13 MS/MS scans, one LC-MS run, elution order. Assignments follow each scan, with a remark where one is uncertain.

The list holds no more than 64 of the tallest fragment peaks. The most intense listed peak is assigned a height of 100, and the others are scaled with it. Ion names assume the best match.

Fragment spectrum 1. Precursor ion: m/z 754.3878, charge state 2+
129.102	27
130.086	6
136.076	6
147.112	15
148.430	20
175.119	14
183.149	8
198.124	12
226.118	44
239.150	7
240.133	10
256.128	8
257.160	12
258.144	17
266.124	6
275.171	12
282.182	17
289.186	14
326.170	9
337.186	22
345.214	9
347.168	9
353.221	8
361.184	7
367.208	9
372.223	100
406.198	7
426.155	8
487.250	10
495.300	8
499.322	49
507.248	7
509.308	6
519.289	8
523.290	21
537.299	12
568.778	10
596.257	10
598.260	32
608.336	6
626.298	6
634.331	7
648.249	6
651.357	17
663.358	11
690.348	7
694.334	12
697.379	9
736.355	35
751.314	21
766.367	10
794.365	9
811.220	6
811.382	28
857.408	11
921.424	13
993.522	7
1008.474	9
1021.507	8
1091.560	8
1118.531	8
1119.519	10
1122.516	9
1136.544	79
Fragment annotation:
m/z 147.112: y1 +K
m/z 275.171: y2 +Q
m/z 372.223: y3 +P
m/z 487.250: y4 +D
m/z 697.379: y6 +PI
m/z 857.408: y7 +C(cam)
m/z 1122.516: y9 +HQ
m/z 690.348: y12^2+ +SGL
m/z 523.290: b5
m/z 651.357: b6 +Q
m/z 811.382: b7 +C(cam)
m/z 406.198: b7^2+
m/z 1021.507: b9 +PI
m/z 1136.544: b10 +D
m/z 568.778: b10^2+
m/z 129.102: y1-H2O
m/z 130.086: y1-NH3
m/z 257.160: y2-H2O
m/z 258.144: y2-NH3
m/z 198.124: b2-H2O
m/z 256.128: b3-NH3
m/z 634.331: b6-NH3
m/z 794.365: b7-NH3
m/z 1118.531: b10-H2O
m/z 1119.519: b10-NH3
m/z 495.300: a5
m/z 993.522: a9
m/z 226.118: internal PQ
m/z 266.124: internal HQ
m/z 326.170: internal PID
m/z 426.155: internal HQC(cam)
Peptide: KSGLHQC(cam)PIDPQK
Probability: 0.99
Precursor mass error: -0.2 ppm | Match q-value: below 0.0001 | Order not fixed by the main ion series: S2-L4, P8-I9

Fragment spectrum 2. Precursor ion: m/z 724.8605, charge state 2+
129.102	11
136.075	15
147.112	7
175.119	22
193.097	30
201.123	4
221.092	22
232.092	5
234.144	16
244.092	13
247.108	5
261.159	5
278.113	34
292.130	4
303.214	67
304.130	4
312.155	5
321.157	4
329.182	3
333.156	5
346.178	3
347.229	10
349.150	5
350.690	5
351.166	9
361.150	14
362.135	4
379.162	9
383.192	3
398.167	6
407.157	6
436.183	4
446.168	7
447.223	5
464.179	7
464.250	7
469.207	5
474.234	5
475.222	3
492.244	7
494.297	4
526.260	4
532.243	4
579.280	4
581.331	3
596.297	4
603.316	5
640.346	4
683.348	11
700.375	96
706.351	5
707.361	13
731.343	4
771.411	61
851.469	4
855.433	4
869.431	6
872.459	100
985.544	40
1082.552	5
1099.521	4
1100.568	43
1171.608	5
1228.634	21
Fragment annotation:
m/z 175.119: y1 +R
m/z 303.214: y2 +K
m/z 603.316: y5 +NAD
m/z 700.375: y6 +P
m/z 771.411: y7 +A
m/z 872.459: y8 +T
m/z 985.544: y9 +L
m/z 1100.568: y10 +D
m/z 1171.608: y11 +A
m/z 1228.634: y12 +G
m/z 221.092: b2 +GY
m/z 278.113: b3 +G
m/z 349.150: b4 +A
m/z 464.179: b5 +D
m/z 683.348: y6-NH3
m/z 855.433: y8-NH3
m/z 1082.552: y10-H2O
m/z 446.168: b5-H2O
m/z 731.343: b8-H2O
m/z 193.097: a2
m/z 321.157: a4
m/z 436.183: a5
m/z 244.092: internal GAD
m/z 292.130: internal YGA
m/z 398.167: internal PNAD
m/z 407.157: internal YGAD
m/z 526.260: internal PNADK
m/z 136.075: Imm-Y
Peptide: GYGADLTAPNADKR
Probability: 0.99
Precursor mass error: +0.6 ppm | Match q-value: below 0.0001 | Order not fixed by the main ion series: G1-Y2, N10-D12

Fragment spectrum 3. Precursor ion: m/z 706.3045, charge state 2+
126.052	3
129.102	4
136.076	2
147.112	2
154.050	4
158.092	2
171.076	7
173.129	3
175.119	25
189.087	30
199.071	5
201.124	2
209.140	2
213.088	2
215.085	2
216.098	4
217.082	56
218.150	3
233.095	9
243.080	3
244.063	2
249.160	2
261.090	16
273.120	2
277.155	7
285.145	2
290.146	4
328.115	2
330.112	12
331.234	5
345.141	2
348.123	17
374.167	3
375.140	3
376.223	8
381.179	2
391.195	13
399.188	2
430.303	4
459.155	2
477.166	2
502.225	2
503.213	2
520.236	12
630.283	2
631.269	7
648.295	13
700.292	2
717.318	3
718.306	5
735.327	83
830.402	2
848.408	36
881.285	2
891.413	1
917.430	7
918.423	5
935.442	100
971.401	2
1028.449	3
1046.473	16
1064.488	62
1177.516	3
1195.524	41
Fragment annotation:
m/z 175.119: y1 +R
m/z 290.146: y2 +D
m/z 391.195: y3 +T
m/z 520.236: y4 +E
m/z 648.295: y5 +Q
m/z 735.327: y6 +S
m/z 848.408: y7 +L
m/z 935.442: y8 +S
m/z 1064.488: y9 +E
m/z 1195.524: y10 +M
m/z 217.082: b2 +SE
m/z 348.123: b3 +M
m/z 477.166: b4 +E
m/z 158.092: y1-NH3
m/z 273.120: y2-NH3
m/z 374.167: y3-NH3
m/z 502.225: y4-H2O
m/z 503.213: y4-NH3
m/z 630.283: y5-H2O
m/z 631.269: y5-NH3
m/z 717.318: y6-H2O
m/z 718.306: y6-NH3
m/z 830.402: y7-H2O
m/z 917.430: y8-H2O
m/z 918.423: y8-NH3
m/z 1046.473: y9-H2O
m/z 1177.516: y10-H2O
m/z 199.071: b2-H2O
m/z 330.112: b3-H2O
m/z 459.155: b4-H2O
m/z 189.087: a2
m/z 173.129: internal SL-CO
m/z 201.124: internal SL
m/z 216.098: internal SQ
m/z 233.095: internal EM-CO
m/z 243.080: internal EM-H2O
m/z 261.090: internal EM
m/z 345.141: internal SQE
Peptide: SEMESLSQETDR
Probability: 0.99
Precursor mass error: +0.8 ppm | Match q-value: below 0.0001 | Order not fixed by the main ion series: S1-E2

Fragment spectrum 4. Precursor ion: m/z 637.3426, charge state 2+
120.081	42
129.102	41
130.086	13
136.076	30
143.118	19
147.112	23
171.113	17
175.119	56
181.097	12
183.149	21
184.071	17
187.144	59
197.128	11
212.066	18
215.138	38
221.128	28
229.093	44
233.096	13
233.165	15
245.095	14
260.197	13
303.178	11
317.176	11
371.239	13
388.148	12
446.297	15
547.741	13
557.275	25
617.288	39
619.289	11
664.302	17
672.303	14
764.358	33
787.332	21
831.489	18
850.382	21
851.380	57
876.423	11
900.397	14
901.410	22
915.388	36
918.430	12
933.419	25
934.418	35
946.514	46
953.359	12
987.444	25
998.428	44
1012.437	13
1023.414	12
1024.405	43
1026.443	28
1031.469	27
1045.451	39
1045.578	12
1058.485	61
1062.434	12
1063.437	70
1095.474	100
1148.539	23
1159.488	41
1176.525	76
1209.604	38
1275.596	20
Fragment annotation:
m/z 147.112: y1 +K
m/z 260.197: y2 +L
m/z 446.297: y4 +SV
m/z 831.489: y8
m/z 946.514: y9 +D
m/z 1045.578: y10 +V
m/z 229.093: b2 +NN
m/z 129.102: y1-H2O
m/z 130.086: y1-NH3
m/z 212.066: b2-NH3
Peptide: NNVDSNALSVLK
Probability: 0.90
Precursor mass error: +2.6 ppm | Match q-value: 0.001 | Order not fixed by the main ion series: S5-L8, S9-V10

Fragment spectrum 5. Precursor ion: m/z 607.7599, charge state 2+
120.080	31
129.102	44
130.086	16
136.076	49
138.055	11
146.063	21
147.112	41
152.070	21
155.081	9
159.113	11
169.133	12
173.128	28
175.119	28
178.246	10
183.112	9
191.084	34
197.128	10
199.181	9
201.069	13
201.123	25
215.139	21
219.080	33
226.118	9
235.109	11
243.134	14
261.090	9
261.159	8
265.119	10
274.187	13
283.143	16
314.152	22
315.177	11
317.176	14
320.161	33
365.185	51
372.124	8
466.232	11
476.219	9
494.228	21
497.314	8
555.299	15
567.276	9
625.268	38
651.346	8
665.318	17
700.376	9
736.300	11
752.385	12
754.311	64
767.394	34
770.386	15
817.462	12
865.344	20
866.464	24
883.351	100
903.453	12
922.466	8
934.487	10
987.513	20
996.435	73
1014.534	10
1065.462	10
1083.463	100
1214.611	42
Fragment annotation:
m/z 147.112: y1 +K
m/z 996.435: y8
m/z 219.080: b2 +AM(ox)
m/z 129.102: y1-H2O
m/z 130.086: y1-NH3
m/z 155.081: b2-CH4SO
m/z 201.069: b2-H2O
m/z 191.084: a2
m/z 120.080: Imm-F
Peptide: AM(ox)DSDWFAQK
Probability: 0.60
Close rivals: something unlisted (confidence 0.40)

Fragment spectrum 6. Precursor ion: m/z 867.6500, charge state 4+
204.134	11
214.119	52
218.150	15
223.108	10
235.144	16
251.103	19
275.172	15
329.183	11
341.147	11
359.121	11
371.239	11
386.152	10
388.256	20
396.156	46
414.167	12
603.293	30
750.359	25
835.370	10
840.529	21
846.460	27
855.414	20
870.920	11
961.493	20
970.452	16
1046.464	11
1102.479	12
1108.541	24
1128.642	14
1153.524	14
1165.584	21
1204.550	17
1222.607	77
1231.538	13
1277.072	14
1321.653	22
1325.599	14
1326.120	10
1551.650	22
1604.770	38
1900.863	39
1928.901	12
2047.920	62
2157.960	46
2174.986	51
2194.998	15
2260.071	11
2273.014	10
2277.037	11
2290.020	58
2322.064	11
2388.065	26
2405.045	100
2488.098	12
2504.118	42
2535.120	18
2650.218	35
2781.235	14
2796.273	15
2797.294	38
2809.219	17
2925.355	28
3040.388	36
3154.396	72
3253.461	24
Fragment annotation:
m/z 218.150: y2 +AK
m/z 603.293: y5 +PC(cam)Q
m/z 750.359: y6 +F
m/z 1604.770: y13
m/z 2650.218: y22
m/z 1325.599: y22^2+
m/z 2797.294: y23 +F
m/z 2925.355: y24 +Q
m/z 3040.388: y25 +D
m/z 214.119: b3 +GGV
m/z 329.183: y3-NH3
m/z 359.121: internal DDQ
m/z 386.152: internal PC(cam)Q
Peptide: GGVVDDQFC(cam)TESSRPLDVIRPC(cam)NDFPC(cam)QAK
Probability: 0.90
Precursor mass error: +0.1 ppm | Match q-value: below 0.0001 | Order not fixed by the main ion series: G1-V3, V4-D5, C9-D17, V18-D24, P26-Q28, A29-K30
Likely interfering peptide: YSYVGGFDGTSNVLAGK, charge 2, m/z 867.92; its peaks: y2 204.134, b2 251.103, y3 275.172, y4 388.256, b3 414.167, y10 961.493, y12 1165.584, y13 1222.607

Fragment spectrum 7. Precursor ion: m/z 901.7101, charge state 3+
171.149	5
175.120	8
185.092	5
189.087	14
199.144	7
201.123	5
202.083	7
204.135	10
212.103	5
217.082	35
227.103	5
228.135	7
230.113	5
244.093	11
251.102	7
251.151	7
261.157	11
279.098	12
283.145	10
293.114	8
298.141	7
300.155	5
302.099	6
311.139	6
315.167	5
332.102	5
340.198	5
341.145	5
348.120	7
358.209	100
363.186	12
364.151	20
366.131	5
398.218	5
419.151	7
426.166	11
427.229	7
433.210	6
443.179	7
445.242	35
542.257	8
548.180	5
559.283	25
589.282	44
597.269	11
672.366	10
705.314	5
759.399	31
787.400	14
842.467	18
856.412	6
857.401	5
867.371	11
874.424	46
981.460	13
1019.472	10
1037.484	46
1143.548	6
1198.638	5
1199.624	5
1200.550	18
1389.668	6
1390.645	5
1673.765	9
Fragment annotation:
m/z 204.135: y2 +GK
m/z 261.157: y3 +G
m/z 358.209: y4 +P
m/z 445.242: y5 +S
m/z 559.283: y6 +N
m/z 672.366: y7 +L
m/z 759.399: y8 +S
m/z 874.424: y9 +D
m/z 1037.484: y10 +Y
m/z 1200.550: y11 +Y
m/z 217.082: b2 +SE
m/z 364.151: b3 +F
m/z 340.198: y4-H2O
m/z 427.229: y5-H2O
m/z 542.257: y6-NH3
m/z 856.412: y9-H2O
m/z 857.401: y9-NH3
m/z 1019.472: y10-H2O
m/z 189.087: a2
m/z 185.092: internal SP
m/z 201.123: internal SL
m/z 202.083: internal NS
m/z 212.103: internal PGG
m/z 228.135: internal LN
m/z 244.093: internal NE
m/z 251.102: internal YD-CO
m/z 279.098: internal YD
m/z 283.145: internal FY-CO
m/z 293.114: internal EY
m/z 311.139: internal FY
m/z 315.167: internal SLN
m/z 332.102: internal C(cam)GN
m/z 348.120: internal YDS-H2O
m/z 366.131: internal YDS
m/z 426.166: internal FYD
Peptide: SEFYDSLNSC(cam)GNEYYDSLNSPGGK
Probability: 0.99
Precursor mass error: +0.2 ppm | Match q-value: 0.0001 | Order not fixed by the main ion series: S1-E2, Y4-E13, G23-K24

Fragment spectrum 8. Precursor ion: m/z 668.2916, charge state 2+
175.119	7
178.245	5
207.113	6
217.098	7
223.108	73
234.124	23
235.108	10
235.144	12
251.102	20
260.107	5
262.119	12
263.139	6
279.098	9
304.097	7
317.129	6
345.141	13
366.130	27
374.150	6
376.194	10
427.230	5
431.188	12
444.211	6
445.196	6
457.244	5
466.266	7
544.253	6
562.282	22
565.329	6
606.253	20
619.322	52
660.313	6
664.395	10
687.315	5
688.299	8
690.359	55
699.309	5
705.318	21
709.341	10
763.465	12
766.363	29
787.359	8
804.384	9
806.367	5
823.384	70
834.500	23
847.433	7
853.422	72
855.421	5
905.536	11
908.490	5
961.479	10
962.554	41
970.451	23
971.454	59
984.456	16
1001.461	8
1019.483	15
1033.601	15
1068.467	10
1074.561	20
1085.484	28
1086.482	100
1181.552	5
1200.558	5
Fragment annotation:
m/z 175.119: y1 +R
m/z 376.194: y3 +SN
m/z 709.341: y5 +FW
m/z 766.363: y6 +G
m/z 823.384: y7 +G
m/z 970.451: y8 +F
m/z 1085.484: y9 +D
m/z 251.102: b2 +SY
m/z 366.130: b3 +D
m/z 223.108: a2
Peptide: SYDFGGFWSNR
Probability: 0.99
Precursor mass error: +0.5 ppm | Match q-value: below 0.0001 | Order not fixed by the main ion series: S1-Y2, F7-W8, S9-N10
Likely interfering peptide: NFSQEVVNTMYAGGMQVK, charge 3, m/z 668.32; its peaks: b2 262.119, b5 606.253, y6 619.322, y7 690.359, b6 705.318, b7 804.384, y8 853.422, b9 1019.483

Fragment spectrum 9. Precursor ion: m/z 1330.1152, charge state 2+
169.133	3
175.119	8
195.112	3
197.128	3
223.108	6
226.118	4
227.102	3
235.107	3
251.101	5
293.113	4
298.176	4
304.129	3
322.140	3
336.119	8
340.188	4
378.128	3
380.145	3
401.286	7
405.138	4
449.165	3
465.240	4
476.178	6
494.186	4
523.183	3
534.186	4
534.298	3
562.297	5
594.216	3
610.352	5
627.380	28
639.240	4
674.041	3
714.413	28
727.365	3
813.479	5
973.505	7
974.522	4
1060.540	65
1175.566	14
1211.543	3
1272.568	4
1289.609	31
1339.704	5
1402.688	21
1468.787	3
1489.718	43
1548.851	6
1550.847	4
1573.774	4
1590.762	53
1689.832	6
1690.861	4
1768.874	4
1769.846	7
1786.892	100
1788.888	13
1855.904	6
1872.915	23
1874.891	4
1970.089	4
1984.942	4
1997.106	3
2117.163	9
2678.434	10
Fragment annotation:
m/z 175.119: y1 +R
m/z 401.286: y3 +LL
m/z 627.380: y5 +PE
m/z 714.413: y6 +S
m/z 813.479: y7 +V
m/z 973.505: y8 +C(cam)
m/z 1060.540: y9 +S
m/z 1175.566: y10 +D
m/z 1289.609: y11 +N
m/z 1402.688: y12 +L
m/z 1489.718: y13 +S
m/z 1590.762: y14 +T
m/z 1689.832: y15 +V
m/z 1786.892: y16 +P
m/z 494.186: b5
m/z 610.352: y5-NH3
m/z 1272.568: y11-NH3
m/z 1573.774: y14-NH3
m/z 1768.874: y16-H2O
m/z 1769.846: y16-NH3
m/z 1855.904: y17-H2O
m/z 1984.942: y18-H2O
m/z 476.178: b5-H2O
m/z 639.240: b6-H2O
m/z 169.133: internal PV-CO
m/z 197.128: internal PV
m/z 223.108: internal SY-CO
m/z 227.102: internal PE
m/z 251.101: internal SY
m/z 293.113: internal YE
m/z 298.176: internal PVT
m/z 380.145: internal YES
Peptide: GGYESYESPVTSLNDSC(cam)VSPELLR
Probability: 0.99
Precursor mass error: +1.5 ppm | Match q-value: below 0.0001 | Order not fixed by the main ion series: G1-S5, Y6-S8, P20-E21

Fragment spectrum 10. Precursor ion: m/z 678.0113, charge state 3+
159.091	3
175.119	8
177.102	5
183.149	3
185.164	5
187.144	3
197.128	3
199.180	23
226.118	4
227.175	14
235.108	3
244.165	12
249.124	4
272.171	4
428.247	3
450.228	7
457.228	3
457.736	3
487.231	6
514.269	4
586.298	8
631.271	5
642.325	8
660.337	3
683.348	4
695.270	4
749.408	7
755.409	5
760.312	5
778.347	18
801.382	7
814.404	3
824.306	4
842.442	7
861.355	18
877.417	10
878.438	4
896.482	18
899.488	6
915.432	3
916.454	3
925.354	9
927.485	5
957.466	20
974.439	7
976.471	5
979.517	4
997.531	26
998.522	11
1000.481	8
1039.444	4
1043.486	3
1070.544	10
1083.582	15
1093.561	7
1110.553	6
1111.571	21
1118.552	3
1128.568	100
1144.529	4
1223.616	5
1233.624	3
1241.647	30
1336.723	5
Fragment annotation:
m/z 175.119: y1 +R
m/z 778.347: y7
m/z 877.417: y8 +V
m/z 976.471: y9 +V
m/z 1118.552: y11 +AA
m/z 801.382: b7
m/z 878.438: y17-NH3^2+
Peptide: VC(cam)TLTPELAAVVGQESMAR
Probability: 0.90
Precursor mass error: -0.4 ppm | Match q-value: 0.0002 | Order not fixed by the main ion series: V1-E7, G13-A18

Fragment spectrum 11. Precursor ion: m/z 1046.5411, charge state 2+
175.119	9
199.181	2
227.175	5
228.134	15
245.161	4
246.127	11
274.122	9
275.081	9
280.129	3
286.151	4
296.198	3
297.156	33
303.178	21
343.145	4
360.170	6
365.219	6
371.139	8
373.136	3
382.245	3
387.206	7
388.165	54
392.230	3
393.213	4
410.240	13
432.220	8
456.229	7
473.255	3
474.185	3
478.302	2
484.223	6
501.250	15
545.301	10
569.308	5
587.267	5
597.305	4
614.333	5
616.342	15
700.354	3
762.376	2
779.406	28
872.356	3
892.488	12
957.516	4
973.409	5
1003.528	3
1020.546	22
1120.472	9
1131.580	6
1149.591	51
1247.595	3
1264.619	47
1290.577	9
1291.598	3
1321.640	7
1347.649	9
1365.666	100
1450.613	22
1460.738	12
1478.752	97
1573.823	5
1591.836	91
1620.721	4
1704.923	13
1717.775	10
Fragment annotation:
m/z 175.119: y1 +R
m/z 303.178: y2 +Q
m/z 432.220: y3 +E
m/z 545.301: y4 +L
m/z 616.342: y5 +A
m/z 779.406: y6 +Y
m/z 892.488: y7 +I
m/z 1020.546: y8 +Q
m/z 1149.591: y9 +E
m/z 1264.619: y10 +D
m/z 1365.666: y11 +T
m/z 1478.752: y12 +L
m/z 1591.836: y13 +L
m/z 1704.923: y14 +I
m/z 228.134: b2 +LN
m/z 388.165: b3 +C(cam)
m/z 501.250: b4 +I
m/z 614.333: b5 +L
m/z 286.151: y2-NH3
m/z 762.376: y6-NH3
m/z 1003.528: y8-NH3
m/z 1131.580: y9-H2O
m/z 1247.595: y10-NH3
m/z 1347.649: y11-H2O
m/z 1460.738: y12-H2O
m/z 1573.823: y13-H2O
m/z 371.139: b3-NH3
m/z 484.223: b4-NH3
m/z 597.305: b5-NH3
m/z 360.170: a3
m/z 473.255: a4
m/z 199.181: internal IL-CO
m/z 227.175: internal IL
m/z 246.127: internal C(cam)I-CO
m/z 274.122: internal C(cam)I
m/z 275.081: internal NC(cam)
m/z 373.136: internal DEQ
m/z 387.206: internal C(cam)IL
m/z 474.185: internal TDEQ
Peptide: LNC(cam)ILLTDEQIYALEQR
Probability: 0.99
Precursor mass error: +0.3 ppm | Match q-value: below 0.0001 | Order not fixed by the main ion series: L1-N2
Likely interfering peptide: WTSPGIC(cam)GLFTC(cam)SESSFR, charge 2, m/z 1046.47; its peaks: y7 872.356, y8 973.409, y9 1120.472, y11 1290.577, y12 1450.613, y14 1620.721, y15 1717.775

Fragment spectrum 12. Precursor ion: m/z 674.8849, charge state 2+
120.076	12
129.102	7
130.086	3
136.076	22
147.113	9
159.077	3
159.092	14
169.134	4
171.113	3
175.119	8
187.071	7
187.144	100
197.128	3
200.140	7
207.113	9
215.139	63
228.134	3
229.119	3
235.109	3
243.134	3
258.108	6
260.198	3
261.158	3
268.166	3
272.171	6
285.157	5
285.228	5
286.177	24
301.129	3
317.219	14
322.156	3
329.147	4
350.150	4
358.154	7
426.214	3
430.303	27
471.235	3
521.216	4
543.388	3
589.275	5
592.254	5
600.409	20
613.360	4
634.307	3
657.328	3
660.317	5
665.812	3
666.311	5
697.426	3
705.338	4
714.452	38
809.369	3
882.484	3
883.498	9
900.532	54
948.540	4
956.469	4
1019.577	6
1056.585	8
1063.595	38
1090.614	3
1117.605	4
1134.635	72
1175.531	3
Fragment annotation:
m/z 147.113: y1 +K
m/z 260.198: y2 +L
m/z 317.219: y3 +G
m/z 430.303: y4 +L
m/z 543.388: y5 +I
m/z 600.409: y6 +G
m/z 714.452: y7 +N
m/z 900.532: y8 +W
m/z 1063.595: y9 +Y
m/z 1134.635: y10 +A
m/z 215.139: b2 +TL
m/z 286.177: b3 +A
m/z 129.102: y1-H2O
m/z 130.086: y1-NH3
m/z 697.426: y7-NH3
m/z 883.498: y8-NH3
m/z 1117.605: y10-NH3
m/z 197.128: b2-H2O
m/z 268.166: b3-H2O
m/z 187.144: a2
m/z 171.113: internal GI
m/z 207.113: internal AY-CO
m/z 235.109: internal AY
m/z 285.157: internal NGI
m/z 301.129: internal WN
m/z 322.156: internal YW-CO
m/z 350.150: internal YW
m/z 358.154: internal WNG
m/z 471.235: internal WNGI
m/z 521.216: internal YWNG
m/z 136.076: Imm-Y
m/z 159.092: Imm-W
Peptide: TLAYWNGILGLK
Probability: 0.99
Precursor mass error: +0.1 ppm | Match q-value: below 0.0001 | Order not fixed by the main ion series: T1-L2

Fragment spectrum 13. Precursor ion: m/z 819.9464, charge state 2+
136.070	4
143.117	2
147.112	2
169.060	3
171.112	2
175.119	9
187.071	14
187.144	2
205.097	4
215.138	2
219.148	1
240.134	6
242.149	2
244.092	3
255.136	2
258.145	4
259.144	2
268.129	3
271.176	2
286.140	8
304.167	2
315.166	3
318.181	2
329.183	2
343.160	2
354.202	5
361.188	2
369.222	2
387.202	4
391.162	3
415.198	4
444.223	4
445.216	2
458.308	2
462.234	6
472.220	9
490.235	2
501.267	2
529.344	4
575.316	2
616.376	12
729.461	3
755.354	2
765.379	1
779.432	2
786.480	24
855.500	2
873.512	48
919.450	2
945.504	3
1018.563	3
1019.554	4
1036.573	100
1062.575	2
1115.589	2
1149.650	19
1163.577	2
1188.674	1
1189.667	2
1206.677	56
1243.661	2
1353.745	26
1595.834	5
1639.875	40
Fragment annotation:
m/z 175.119: y1 +R
m/z 458.308: y4 +GLL
m/z 529.344: y5 +A
m/z 616.376: y6 +S
m/z 729.461: y7 +L
m/z 786.480: y8 +G
m/z 873.512: y9 +S
m/z 1036.573: y10 +Y
m/z 1149.650: y11 +I
m/z 1206.677: y12 +G
m/z 1353.745: y13 +F
m/z 187.071: b2 +EG
m/z 286.140: b3 +V
m/z 271.176: y2-NH3
m/z 855.500: y9-H2O
m/z 1018.563: y10-H2O
m/z 1019.554: y10-NH3
m/z 1188.674: y12-H2O
m/z 1189.667: y12-NH3
m/z 169.060: b2-H2O
m/z 268.129: b3-H2O
m/z 415.198: b4-H2O
m/z 472.220: b5-H2O
m/z 1163.577: b12-H2O
m/z 258.145: a3
m/z 143.117: internal GI-CO
m/z 171.112: internal GI
m/z 205.097: internal FG
m/z 242.149: internal AGL
m/z 304.167: internal GVF
m/z 318.181: internal FGI
m/z 329.183: internal GLSA
m/z 361.188: internal GVFG
Peptide: EGVFGIYSGLSAGLLR
Probability: 0.99
Precursor mass error: +0.3 ppm | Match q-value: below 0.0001 | Order not fixed by the main ion series: E1-G2, G13-L15

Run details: The sample was digested using trypsin. Data were collected on Orbitrap Fusion Lumos.